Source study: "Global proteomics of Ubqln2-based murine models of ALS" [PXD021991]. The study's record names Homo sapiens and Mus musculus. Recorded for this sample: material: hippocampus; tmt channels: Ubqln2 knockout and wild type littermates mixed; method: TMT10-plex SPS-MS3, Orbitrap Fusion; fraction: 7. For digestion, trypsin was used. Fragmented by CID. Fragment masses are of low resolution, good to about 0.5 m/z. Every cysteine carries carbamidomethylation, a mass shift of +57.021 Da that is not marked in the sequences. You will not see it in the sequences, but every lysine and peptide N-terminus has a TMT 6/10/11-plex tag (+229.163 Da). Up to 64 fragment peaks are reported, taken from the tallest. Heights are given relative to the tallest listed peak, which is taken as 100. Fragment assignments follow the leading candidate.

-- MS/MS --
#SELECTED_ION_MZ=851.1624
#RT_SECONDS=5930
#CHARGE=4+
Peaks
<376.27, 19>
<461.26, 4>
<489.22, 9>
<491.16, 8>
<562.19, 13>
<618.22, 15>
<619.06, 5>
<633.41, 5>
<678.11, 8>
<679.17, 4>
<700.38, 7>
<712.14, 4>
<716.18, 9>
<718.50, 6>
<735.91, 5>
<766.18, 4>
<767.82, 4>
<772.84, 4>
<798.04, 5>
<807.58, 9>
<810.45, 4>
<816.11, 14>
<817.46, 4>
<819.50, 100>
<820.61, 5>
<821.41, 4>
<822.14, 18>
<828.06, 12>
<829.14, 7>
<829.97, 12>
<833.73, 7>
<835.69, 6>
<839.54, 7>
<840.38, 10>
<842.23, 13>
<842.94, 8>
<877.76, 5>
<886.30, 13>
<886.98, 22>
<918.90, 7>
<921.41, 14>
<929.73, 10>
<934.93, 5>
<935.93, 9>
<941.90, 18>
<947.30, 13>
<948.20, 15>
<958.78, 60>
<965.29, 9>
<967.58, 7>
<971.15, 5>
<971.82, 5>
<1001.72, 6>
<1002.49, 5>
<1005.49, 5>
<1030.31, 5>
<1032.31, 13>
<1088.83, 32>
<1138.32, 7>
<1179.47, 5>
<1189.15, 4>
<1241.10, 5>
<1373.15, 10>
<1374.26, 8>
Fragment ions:
- y1, 376.27
- y2, 491.16
- y3, 562.19
- y4, 633.41
- y6(2+), 461.26
- y14(2+), 886.30
- y15(2+), 929.73
- b5, 716.18
- b17(2+), 816.11
- b25(2+), 1241.10
- y6 or b19(2+), 921.41
Candidate peptides:
1. SDQGVEGPGATGGGGSSPNDPVTNICQAADK [fairly high, 90%]
Theoretical neutral mass: 3400.6207 Da | Error: -0.1 ppm | Matched intensity: 16% | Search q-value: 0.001 | From protein: Retinoic acid receptor RXR-beta (Rxrb, P28704) | Location: 302-332 | Order not fixed by the main ion series: S1-V5, E6-S16, P18-I25, C26-Q27